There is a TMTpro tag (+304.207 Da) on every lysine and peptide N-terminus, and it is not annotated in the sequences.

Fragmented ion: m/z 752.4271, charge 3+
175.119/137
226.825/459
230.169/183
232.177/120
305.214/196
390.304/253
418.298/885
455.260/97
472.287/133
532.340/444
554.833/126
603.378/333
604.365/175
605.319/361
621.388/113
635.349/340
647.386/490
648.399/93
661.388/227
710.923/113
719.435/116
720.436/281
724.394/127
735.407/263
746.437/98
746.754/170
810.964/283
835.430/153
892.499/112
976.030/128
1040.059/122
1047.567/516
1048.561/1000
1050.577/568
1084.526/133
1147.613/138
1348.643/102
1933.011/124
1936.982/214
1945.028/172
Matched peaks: y1 175.119, y4 472.287, y5 635.349, y7 835.430, y10 1147.613, b4 2+ 554.833, b5 2+ 604.365, b6 2+ 661.388, b7 2+ 710.923, b8 2+ 746.437, b9 2+ 810.964, b10 2+ 892.499, y4-NH3 455.260, b12-NH3 2+ 976.030, parent-NH3 3+ 746.754, cleaved tag 305.214
Leading candidate: QENKVNVAEYPSLR
How sure: almost certain, 99%
Other possibilities: n/a
PTMs: only the fixed ones | Precursor mass error: +1.2 ppm | Order taken from the database: Q1-K4, P11-L13

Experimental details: Cleaved with trypsin. Analysis was carried out on Orbitrap Fusion Lumos.